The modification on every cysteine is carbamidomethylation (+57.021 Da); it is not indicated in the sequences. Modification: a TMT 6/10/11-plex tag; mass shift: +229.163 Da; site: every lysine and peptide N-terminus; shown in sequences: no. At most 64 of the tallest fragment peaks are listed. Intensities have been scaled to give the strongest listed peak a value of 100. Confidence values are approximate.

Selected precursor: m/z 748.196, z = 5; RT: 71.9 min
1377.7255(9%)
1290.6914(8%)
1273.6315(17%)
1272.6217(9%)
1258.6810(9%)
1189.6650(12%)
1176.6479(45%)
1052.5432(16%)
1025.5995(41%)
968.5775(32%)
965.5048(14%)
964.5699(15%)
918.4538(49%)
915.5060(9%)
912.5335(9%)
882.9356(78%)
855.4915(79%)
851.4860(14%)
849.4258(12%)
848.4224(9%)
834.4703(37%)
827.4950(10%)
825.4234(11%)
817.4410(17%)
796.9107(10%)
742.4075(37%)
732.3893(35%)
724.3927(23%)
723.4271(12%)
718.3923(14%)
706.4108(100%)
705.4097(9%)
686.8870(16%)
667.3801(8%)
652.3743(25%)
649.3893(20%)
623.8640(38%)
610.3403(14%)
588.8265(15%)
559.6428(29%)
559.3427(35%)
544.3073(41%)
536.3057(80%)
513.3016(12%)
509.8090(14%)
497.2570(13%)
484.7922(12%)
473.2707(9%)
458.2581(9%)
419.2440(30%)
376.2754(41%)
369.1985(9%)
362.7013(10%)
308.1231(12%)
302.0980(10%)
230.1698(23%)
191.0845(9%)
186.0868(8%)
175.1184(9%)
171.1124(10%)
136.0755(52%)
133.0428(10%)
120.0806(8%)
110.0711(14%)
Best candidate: KMVNSVEGCADDALAGLVASNPDLQLLQGHR, probability 0.99
Mods: only the fixed ones; Matched intensity: 36%; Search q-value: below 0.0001; Protein: Triokinase/FMN cyclase (Tkfc, Q8VC30); Protein positions: 5-35; Observed mass: 3735.944 Da; Order taken from the database: K1-S5, A10-D11, L14-A19, P22-D23, G29-H30
Assigned peaks:
1377.7255(9%) y12
1290.6914(8%) y11
1273.6315(17%) none
1272.6217(9%) none
1258.6810(9%) none
1189.6650(12%) none
1176.6479(45%) y10
1052.5432(16%) none
1025.5995(41%) none
968.5775(32%) none
965.5048(14%) none
964.5699(15%) y8
918.4538(49%) b13++
915.5060(9%) none
912.5335(9%) none
882.9356(78%) b12++
855.4915(79%) none
851.4860(14%) y7
849.4258(12%) none
848.4224(9%) none
834.4703(37%) none
827.4950(10%) none
825.4234(11%) b11++
817.4410(17%) none
796.9107(10%) none
742.4075(37%) none
732.3893(35%) b9++
724.3927(23%) none
723.4271(12%) y6
718.3923(14%) none
706.4108(100%) none
705.4097(9%) none
686.8870(16%) none
667.3801(8%) none
652.3743(25%) b8++
649.3893(20%) none
623.8640(38%) b7++
610.3403(14%) y5
588.8265(15%) y10++
559.6428(29%) none
559.3427(35%) b6++
544.3073(41%) none
536.3057(80%) none
513.3016(12%) none
509.8090(14%) b5++
497.2570(13%) y4
484.7922(12%) none
473.2707(9%) none
458.2581(9%) none
419.2440(30%) none
376.2754(41%) none
369.1985(9%) y3
362.7013(10%) none
308.1231(12%) none
302.0980(10%) int ADD
230.1698(23%) whole tag
191.0845(9%) none
186.0868(8%) int QG
175.1184(9%) y1
171.1124(10%) int GL
136.0755(52%) none
133.0428(10%) Imm-C(cam)
120.0806(8%) none
110.0711(14%) Imm-H
Likely co-fragmented peptide: GWAPTLIGYSMQGLCK [z=3] - 376.2754 -> y1; 473.2707 -> b2; 536.3057 -> y2; 544.3073 -> b3; 649.3893 -> y3; 706.4108 -> y4; 742.4075 -> b5; 834.4703 -> y5; 855.4915 -> b6; 965.5048 -> y6; 968.5775 -> b7; 1025.5995 -> b8; 1052.5432 -> y7; 1272.6217 -> y9

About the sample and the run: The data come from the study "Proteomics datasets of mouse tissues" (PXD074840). Derived from Mus musculus. Recorded for this sample: strain: C57BL/6N; sex: male and female mixed in TMT set. The peptides come from proteins digested with trypsin. Spectra were recorded on Orbitrap Exploris 240 using HCD fragmentation.